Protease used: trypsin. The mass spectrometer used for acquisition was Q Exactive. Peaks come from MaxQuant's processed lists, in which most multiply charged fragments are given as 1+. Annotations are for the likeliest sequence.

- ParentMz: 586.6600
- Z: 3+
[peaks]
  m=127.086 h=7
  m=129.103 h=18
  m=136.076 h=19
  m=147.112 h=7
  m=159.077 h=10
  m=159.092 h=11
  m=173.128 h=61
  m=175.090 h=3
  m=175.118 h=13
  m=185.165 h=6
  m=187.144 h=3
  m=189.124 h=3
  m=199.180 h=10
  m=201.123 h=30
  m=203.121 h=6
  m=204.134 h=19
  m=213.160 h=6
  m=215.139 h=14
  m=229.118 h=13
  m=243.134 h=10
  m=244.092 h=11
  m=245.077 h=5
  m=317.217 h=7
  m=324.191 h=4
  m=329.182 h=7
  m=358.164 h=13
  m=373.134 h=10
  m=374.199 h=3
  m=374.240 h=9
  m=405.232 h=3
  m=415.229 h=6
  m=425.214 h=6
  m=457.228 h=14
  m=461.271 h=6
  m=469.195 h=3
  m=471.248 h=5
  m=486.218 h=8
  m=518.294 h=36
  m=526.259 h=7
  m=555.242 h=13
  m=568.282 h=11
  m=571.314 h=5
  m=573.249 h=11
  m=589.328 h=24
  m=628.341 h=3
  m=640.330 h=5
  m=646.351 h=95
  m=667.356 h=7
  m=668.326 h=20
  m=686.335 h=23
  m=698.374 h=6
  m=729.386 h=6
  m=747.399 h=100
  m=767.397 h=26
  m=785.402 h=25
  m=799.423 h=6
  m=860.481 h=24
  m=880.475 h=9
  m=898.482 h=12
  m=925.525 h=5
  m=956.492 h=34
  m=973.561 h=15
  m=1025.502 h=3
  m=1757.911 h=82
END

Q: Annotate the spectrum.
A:
| m/z | ion |
|---|---|
| 747.40 | y9 |
| 646.35 | y8 |
| 173.13 | a2 |
| 518.29 | y6 |
| 201.12 | b2 |
| 767.40 | b7-H2O |
| 785.40 | b7 |
| 860.48 | y10 |
| 589.33 | y7 |
| 686.34 | b6 |
| 668.33 | b6-H2O |
| 204.13 | y2 |
| 129.10 | y1-H2O |
| 973.56 | y11 |
| 215.14 | int(IT) |
| 457.23 | int(DEIV) |
| 555.24 | b5-H2O |
| 898.48 | b8 |
| 573.25 | b5 |
| 244.09 | int(QD) |
| 159.08 | int(TG) |
| 243.13 | int(EI) |
| 373.13 | int(QDE) |
| 880.48 | b8-H2O |
| 374.24 | y4 |
| 486.22 | int(IQDE) |
| 147.11 | y1 |
| 317.22 | y3 |
| 329.18 | b3 |
| 185.17 | int(IV-CO) |
| 213.16 | int(IV) |
| 461.27 | y5 |
| 729.39 | y9-H2O |
| 245.08 | int(DE) |
| 571.31 | y7-H2O |
| 187.14 | int(IT-CO) |
| 628.34 | y8-H2O |
| 374.20 | y9(2+) |

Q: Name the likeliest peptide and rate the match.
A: SIQDEIVLITGAGSGIGK (near certain)

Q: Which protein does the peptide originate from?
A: Epidermal retinol dehydrogenase 2 (NEMVEDRAFT_v1g194889, A7SZ09), residues 34 to 51.

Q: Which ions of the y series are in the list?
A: y1, y2, y3, y4, y5, y6, y7, y8, y9, y10 and y11.

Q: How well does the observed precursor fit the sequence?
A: That is an error of +0.6 ppm, since the calculated m/z is 586.6596.